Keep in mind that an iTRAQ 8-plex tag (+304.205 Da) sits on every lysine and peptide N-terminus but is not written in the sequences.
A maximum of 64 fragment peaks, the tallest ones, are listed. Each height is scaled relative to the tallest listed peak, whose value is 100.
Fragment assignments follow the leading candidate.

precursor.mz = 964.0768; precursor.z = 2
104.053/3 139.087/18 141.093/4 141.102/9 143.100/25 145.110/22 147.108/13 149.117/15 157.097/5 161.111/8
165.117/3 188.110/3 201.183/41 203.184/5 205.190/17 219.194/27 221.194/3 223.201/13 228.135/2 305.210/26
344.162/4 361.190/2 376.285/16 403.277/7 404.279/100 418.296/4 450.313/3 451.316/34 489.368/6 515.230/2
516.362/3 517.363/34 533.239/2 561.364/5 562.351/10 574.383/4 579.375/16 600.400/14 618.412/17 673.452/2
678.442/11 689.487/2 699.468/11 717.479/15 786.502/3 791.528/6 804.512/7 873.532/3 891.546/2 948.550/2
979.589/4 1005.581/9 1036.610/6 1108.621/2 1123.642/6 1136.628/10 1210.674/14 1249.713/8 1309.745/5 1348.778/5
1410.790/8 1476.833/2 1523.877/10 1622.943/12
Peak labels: M immonium = 104.053, internal VQ = 228.135, whole tag = 305.210, a1 = 376.285, b1 = 404.279, y1 = 451.316, a2 = 489.368, b2 = 517.363, y2-H2O = 561.364, y2-NH3 = 562.351, y2 = 579.375, b3-H2O = 600.400, b3 = 618.412, y3 = 678.442, a4 = 689.487, b4-H2O = 699.468, b4 = 717.479, b5-H2O = 786.502, y4 = 791.528, b5 = 804.512, b6-H2O = 873.532, b6 = 891.546, y6 = 979.589, b8 = 1005.581, y7 = 1036.610, y8 = 1123.642, b9 = 1136.628, y9 = 1210.674, b10 = 1249.713, y10 = 1309.745, b11 = 1348.778, y11 = 1410.790, b12 = 1476.833, y12 = 1523.877
Top candidate: VITVSSGGMLVQK (confident)
Mods: only the fixed ones | Theoretical neutral mass: 1926.1433 Da | Share of listed intensity explained: 61% | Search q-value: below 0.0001 | Observed mass: 1926.139 Da | Order not fixed by the main ion series: none

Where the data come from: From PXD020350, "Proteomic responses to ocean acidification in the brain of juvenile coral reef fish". Species sampled: Acanthochromis polyacanthus. The enzyme used for digestion was trypsin. Instrument for these spectra: Q Exactive HF.